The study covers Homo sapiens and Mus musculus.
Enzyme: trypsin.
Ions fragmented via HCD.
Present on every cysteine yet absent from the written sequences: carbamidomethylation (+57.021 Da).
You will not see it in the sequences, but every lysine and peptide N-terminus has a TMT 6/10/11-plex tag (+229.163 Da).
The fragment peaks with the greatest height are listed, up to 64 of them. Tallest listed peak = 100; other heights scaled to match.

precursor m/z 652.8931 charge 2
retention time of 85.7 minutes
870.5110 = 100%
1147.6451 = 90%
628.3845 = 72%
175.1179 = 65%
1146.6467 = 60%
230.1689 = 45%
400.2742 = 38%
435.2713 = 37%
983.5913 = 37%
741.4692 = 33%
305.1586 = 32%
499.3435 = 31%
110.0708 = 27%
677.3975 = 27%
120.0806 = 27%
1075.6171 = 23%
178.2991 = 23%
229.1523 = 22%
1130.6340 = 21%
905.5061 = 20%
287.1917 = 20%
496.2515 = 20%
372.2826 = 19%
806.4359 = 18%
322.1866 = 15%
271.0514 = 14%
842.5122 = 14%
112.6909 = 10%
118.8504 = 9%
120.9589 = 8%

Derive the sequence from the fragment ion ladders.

The neutral mass of the precursor (m/z 652.8931, 2+) is 1303.772 Da.

y-ion ladder, read starting at the C-terminus, from H2O plus a proton (19.018):
y1 175.1179: +156.1001 = R
y2 322.1866: +147.0687 = F
y3 435.2713: +113.0847 = L/I
y5 677.3975: +242.1262 = perhaps E + L/I (order unknown)
y6 806.4359: +129.0384 = E
y7 905.5061: +99.0702 = V
Delta (MH+ - last y): 399.27 = perhaps A + V, or G + L/I, after taking off the terminal +229.16 (order unknown)

b ladder, starting at 1.007 for a proton, read from the N-terminus:
b1 287.1917: +286.1844 = G with the terminal +229.16
b2 400.2742: +113.0825 = L/I
b3 499.3435: +99.0693 = V
b4 628.3845: +129.0410 = E
b5 741.4692: +113.0847 = L/I
b6 870.5110: +129.0418 = E
b7 983.5913: +113.0803 = L/I
Difference between MH+ less water and the last b ion: 303.18 = perhaps F + R (order unknown)

Result: GLVEIELFR, 1303.770 Da (calculated). The steps do not tell L from I, so the letters chosen there are not shown by the ladders.

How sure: 0.99
Annotation: 120.0806 -> immonium F, 175.1179 -> y1, 230.1689 -> tag ion, 287.1917 -> b1, 305.1586 -> y2-NH3, 322.1866 -> y2, 372.2826 -> a2, 400.2742 -> b2, 435.2713 -> y3, 499.3435 -> b3, 628.3845 -> b4, 677.3975 -> y5, 741.4692 -> b5, 806.4359 -> y6, 842.5122 -> a6, 870.5110 -> b6, 905.5061 -> y7, 983.5913 -> b7